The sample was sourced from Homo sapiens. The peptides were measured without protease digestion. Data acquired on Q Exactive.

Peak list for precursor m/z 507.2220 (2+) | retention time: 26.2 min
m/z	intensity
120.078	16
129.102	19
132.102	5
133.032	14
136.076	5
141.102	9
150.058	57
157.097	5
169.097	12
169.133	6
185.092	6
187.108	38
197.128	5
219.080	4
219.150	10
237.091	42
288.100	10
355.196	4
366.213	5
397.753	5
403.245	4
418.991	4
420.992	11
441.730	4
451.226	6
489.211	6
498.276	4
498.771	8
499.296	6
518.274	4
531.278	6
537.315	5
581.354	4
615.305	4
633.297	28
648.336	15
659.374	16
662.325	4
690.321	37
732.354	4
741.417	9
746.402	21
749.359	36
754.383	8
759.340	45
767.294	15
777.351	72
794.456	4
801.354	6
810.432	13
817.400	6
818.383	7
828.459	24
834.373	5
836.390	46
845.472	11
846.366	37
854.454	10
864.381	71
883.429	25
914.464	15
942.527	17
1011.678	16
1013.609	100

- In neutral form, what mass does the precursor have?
  1012.429 Da, found by subtracting 1.00728 from the m/z and multiplying the difference by 2.

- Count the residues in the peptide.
  The peptide is 9 residues long.

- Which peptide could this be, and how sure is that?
  FVRDDGSSM
Probability correct: 99%

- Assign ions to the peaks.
  - 120.078: imm. F
- 150.058: y(1)
- 219.080: y(2)-H2O
- 219.150: a(2)
- 237.091: y(2)
- 403.245: b(3)
- 518.274: b(4)
- 633.297: b(5)
- 662.325: a(6)
- 690.321: b(6)
- 749.359: a(7)
- 759.340: b(7)-H2O
- 767.294: y(7)
- 777.351: b(7)
- 836.390: a(8)
- 846.366: b(8)-H2O
- 864.381: b(8)

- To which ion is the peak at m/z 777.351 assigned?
  The ion at m/z 777.351 is b(7), corresponding to the first 7 residues (FVRDDGS), charge 1+.

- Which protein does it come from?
  Telomeric repeat-binding factor 2-interacting protein 1 (TERF2IP, Q9NYB0), residues 21 to 29.